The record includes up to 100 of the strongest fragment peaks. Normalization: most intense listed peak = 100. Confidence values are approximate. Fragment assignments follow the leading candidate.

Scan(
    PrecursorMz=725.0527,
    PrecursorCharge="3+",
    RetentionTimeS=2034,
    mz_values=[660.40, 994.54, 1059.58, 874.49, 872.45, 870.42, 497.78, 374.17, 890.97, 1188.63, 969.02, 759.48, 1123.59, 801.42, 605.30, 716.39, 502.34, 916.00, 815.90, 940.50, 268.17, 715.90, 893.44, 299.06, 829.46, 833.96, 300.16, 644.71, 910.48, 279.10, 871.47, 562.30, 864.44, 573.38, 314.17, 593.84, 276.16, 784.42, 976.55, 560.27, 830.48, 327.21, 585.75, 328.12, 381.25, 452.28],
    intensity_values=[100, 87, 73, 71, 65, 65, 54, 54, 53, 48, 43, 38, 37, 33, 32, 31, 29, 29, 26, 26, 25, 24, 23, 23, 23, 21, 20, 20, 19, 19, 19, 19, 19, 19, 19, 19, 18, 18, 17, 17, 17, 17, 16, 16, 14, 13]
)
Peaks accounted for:
268.17  internal APV
276.16  y(2)
300.16  b(3)
314.17  internal AIE
381.25  internal PVAI
502.34  y(4)
573.38  y(5)
605.30  b(6)
660.40  y(6)
759.48  y(7)
801.42  b(8)
872.45  b(9)
874.49  y(8)
1059.58  y(10)
1188.63  y(11)
Call: LADAYAPVAIEGQDVSALLTR
Probability: 99%
Mods: none; Elemental formula: C96H157N25O32; Intensity explained: 41%; Neutral mass: 2172.136 Da

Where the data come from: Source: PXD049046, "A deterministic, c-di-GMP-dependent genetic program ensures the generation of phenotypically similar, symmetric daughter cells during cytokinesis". Material from Myxococcus xanthus was analysed. Sample conditions: material: cells; treatment: biotin 100 µM and cephalexin 35 µg/ml; time: 4 h; medium: 1% CTT liquid medium; extract: streptavidin enrichment of biotinylated proteins, on-bead tryptic digest. The digestion used trypsin. Instrument: Orbitrap Exploris 480; fragmentation: HCD.